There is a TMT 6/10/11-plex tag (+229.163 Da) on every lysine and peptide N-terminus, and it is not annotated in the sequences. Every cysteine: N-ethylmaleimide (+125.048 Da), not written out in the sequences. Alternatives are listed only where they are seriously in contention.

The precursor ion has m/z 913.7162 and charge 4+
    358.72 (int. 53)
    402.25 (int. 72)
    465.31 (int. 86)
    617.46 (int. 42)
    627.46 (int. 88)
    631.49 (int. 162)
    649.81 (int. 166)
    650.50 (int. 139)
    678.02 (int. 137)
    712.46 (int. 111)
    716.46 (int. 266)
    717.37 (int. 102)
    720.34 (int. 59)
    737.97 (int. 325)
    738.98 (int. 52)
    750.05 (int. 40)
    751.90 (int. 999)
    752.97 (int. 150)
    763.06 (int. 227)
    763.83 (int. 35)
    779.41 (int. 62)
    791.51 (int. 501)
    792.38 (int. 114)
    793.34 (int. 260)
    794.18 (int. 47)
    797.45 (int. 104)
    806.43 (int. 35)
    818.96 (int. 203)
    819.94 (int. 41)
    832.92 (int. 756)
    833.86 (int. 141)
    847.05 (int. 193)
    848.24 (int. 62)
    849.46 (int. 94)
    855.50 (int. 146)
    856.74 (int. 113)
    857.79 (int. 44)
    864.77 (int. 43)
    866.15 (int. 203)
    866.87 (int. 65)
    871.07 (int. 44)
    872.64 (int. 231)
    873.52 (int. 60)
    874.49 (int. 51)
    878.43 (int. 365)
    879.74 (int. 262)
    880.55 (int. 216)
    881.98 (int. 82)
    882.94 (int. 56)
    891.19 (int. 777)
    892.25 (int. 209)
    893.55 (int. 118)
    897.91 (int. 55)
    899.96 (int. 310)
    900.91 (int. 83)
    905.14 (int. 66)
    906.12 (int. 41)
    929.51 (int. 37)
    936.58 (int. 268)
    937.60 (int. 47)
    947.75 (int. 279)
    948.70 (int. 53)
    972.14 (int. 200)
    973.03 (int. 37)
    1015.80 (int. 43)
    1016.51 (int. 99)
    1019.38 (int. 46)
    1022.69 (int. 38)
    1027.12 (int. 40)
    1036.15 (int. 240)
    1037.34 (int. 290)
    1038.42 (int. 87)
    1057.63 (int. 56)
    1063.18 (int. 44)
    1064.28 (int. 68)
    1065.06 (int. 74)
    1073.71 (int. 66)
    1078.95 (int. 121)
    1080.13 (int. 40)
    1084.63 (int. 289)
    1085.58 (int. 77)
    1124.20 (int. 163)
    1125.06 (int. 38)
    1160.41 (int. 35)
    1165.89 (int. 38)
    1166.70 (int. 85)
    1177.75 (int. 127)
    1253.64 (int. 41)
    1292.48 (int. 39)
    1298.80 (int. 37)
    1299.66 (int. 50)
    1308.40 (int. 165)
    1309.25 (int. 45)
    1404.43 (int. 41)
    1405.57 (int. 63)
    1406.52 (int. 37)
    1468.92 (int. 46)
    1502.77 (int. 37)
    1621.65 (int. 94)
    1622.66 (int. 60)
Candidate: SASMNESTPTGITDHIAQGPEPNLEESPKR - confident
Mods: only the fixed ones
Theoretical neutral mass: 3650.8252 Da
Precursor mass error: +2.9 ppm
Matched intensity: 41%
Backbone bonds with an ion: 15 of 29
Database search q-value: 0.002
Taxon: Mus musculus
Order taken from the database: S1-N5, S7-T8, P9-G11, P20-E21, P22-E25, S27-R30
Peak labels: 358.72 y4^2 | 649.81 y9^2 | 678.02 y16^3 | 716.46 y4 | 717.37 y4 M+1 | 720.34 b5 | 763.06 y11^2 | 791.51 y12^2 | 849.46 b6 | 855.50 y13^2 | 872.64 y22^3 | 879.74 b15^2 | 891.19 y14^2 | 936.58 b16^2 or b7 | 947.75 y15^2 | 972.14 b17^2 | 1016.51 y16^2 or y26^3 | 1019.38 b8-H2O | 1036.15 b18^2 | 1037.34 b8 | 1038.42 b8 M+1 | 1073.71 y17^2 | 1124.20 y18^2 | 1177.75 b21^2 | 1292.48 b11 | 1298.80 y9 | 1308.40 y22^2 | 1404.43 b25^2 | 1405.57 b12 | 1406.52 b12 M+1 | 1468.92 b26^2 | 1621.65 b14 | 1622.66 b14 M+1

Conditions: The sample was obtained from Mus musculus. The digesting enzyme was trypsin. Fragmentation: CID; instrument: LTQ Orbitrap Velos. MS2 resolution: low (0.5 m/z tolerance).